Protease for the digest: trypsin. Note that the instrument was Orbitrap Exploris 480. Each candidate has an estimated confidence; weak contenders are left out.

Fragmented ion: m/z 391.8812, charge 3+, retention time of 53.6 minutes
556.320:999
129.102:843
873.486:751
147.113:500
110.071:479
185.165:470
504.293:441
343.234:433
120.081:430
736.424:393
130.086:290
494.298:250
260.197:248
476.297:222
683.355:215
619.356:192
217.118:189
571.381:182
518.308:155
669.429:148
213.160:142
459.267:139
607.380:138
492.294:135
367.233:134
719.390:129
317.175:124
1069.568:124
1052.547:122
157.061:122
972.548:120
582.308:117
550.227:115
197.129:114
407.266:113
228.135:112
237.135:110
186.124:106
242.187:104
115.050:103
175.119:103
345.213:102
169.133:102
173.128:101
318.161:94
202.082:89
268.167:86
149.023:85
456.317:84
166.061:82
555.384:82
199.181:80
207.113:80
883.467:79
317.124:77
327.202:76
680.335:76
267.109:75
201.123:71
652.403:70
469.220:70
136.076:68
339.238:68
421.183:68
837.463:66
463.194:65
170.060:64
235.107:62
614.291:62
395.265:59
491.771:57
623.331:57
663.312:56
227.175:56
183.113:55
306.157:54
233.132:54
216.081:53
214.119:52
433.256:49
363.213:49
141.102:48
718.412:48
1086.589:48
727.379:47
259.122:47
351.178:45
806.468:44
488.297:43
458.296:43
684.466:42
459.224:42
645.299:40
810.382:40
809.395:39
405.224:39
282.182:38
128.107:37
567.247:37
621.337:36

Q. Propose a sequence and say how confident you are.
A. SNVHELSFLK, probability 0.99

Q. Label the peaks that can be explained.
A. immonium H = 110.071; immonium F = 120.081; y1-H2O = 129.102; y1-NH3 = 130.086; y1 = 147.113; b2 = 202.082; y2-H2O = 242.187; y2 = 260.197; internal NVH = 351.178; y3 = 407.266; b4-NH3 = 421.183; y4 = 494.298; b5-NH3 = 550.227; b5 = 567.247; y5 = 607.380; b6-NH3 = 663.312; b6 = 680.335; y6-H2O = 718.412; y6-NH3 = 719.390; y6 = 736.424; y7 = 873.486; y8 = 972.548; y9-NH3 = 1069.568; y9 = 1086.589

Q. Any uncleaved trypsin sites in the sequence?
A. Missed cleavages: none.

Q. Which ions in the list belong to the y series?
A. y1, y2, y3, y4, y5, y6, y7, y8 and y9.

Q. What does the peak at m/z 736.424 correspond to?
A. m/z: 736.424 | Ion: y6 | Description: the last 6 residues (ELSFLK), charge 1+